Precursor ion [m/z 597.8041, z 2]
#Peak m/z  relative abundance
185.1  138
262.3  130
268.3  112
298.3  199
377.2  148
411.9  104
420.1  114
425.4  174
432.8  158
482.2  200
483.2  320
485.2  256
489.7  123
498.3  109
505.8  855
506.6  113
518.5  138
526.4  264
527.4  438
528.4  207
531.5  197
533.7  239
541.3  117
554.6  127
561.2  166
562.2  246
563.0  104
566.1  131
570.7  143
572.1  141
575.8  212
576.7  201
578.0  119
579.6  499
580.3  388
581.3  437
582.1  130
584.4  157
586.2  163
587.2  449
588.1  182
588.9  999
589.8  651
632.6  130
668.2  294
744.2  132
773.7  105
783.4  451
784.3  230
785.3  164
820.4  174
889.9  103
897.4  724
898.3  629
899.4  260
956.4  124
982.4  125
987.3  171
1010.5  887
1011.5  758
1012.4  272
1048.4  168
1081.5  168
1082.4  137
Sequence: LALNDAATYDK
Conf.: 99%
Other candidates: none in contention
PTMs: none
Elemental formula: C52H83N13O19
Bonds covered: 9 of 10
From protein: Plant heme peroxidase family profile domain-containing protein (KP509_09G055900, A0A8T2U0F1)
Species: Ceratopteris richardii
Order taken from the database: none
Peak identities:
mz,ion
185.1,b2
262.3,y2
298.3,b3
425.4,y3
505.8,y9^2+
526.4,y4
527.4,b5
528.4,b5 M+1
541.3,y10^2+
588.9,p-H2O^2+
668.2,y6
783.4,y7
784.3,y7 M+1
897.4,y8
1010.5,y9
1048.4,b10
1081.5,y10
1082.4,y10 M+1

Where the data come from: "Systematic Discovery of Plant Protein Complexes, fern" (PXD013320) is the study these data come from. The sample was prepared from Ceratopteris richardii. Experimental condition: run type: fraction series; material: frond extract; extract: native extract, size exclusion chromatography. Cleavage enzyme: trypsin. MS instrument: Orbitrap Fusion. Fragments were measured at unit resolution, so match them within 0.5 m/z.